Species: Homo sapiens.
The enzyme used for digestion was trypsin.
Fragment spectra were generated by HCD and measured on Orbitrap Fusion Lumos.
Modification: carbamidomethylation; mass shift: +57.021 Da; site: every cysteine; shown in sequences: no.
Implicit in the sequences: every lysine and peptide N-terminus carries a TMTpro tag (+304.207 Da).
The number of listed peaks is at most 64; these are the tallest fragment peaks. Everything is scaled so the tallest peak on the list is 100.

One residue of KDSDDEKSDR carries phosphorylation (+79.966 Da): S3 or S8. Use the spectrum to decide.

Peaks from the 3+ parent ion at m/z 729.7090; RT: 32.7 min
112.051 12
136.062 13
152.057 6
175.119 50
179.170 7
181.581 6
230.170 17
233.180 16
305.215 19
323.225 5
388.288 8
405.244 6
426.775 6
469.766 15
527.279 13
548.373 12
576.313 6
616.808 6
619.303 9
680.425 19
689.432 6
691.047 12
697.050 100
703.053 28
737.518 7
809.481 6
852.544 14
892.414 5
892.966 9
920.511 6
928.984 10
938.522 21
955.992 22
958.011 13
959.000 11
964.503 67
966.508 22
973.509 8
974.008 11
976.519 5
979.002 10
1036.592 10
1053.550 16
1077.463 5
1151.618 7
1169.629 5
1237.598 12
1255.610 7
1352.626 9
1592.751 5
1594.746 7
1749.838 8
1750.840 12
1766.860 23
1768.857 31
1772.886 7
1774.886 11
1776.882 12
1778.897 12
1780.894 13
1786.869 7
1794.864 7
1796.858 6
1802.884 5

Ion(s) y5++ at 469.766, y5 at 938.522 and y6 at 1053.550: match for S3, no match for S8. Site = S3; peptide = KDS[Phospho]DDEKSDR.

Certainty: 0.99
Peak annotations: 175.119 is y1; 305.215 is cleaved tag; 405.244 is y4++; 426.775 is b2++; 469.766 is y5++; 527.279 is y6++; 576.313 is b5-H3PO4++; 619.303 is y8-H3PO4++; 697.050 is precursor-H3PO4+++; 737.518 is b1; 809.481 is y4; 852.544 is b2; 920.511 is y5-H2O; 938.522 is y5; 958.011 is b9-H3PO4++; 1036.592 is b4-H3PO4; 1053.550 is y6; 1151.618 is b5-H3PO4; 1237.598 is y8-H3PO4; 1352.626 is y9-H3PO4